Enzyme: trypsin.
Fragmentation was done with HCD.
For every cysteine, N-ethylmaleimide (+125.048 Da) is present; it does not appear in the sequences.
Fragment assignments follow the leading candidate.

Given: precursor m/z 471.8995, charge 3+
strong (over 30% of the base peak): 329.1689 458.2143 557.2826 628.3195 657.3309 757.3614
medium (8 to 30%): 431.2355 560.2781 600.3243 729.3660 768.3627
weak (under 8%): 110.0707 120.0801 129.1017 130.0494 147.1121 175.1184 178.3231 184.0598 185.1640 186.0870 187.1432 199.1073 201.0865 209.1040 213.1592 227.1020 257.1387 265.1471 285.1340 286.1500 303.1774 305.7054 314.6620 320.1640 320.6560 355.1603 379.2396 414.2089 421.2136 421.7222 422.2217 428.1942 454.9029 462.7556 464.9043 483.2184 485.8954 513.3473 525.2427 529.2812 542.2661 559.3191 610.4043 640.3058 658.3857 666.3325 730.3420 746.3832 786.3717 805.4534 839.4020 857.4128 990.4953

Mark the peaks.
y1 (175.1184) | internal EP-CO (199.1073) | internal AE (201.0865) | internal EP (227.1020) | y2-NH3 (286.1500) | y2 (303.1774) | b5(2+) (314.6620) | y5-H2O(2+) (320.1640) | y5-NH3(2+) (320.6560) | y5(2+) (329.1689) | internal PEQ (355.1603) | y3-NH3 (414.2089) | y3 (431.2355) | b3 (458.2143) | internal PEQQ (483.2184) | y4-H2O (542.2661) | b4 (557.2826) | y4 (560.2781) | a5 (600.3243) | b5 (628.3195) | y5-NH3 (640.3058) | y5 (657.3309) | a6 (729.3660) | b6 (757.3614) | y6-H2O (768.3627) | y6 (786.3717) | y7-H2O (839.4020) | y7 (857.4128)

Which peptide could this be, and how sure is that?
RWDVAEPEQQR 99%

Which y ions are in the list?
y1, y2, y3, y4, y5, y6 and y7.

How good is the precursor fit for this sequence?
Expected m/z 471.9005; deviation -2.1 ppm.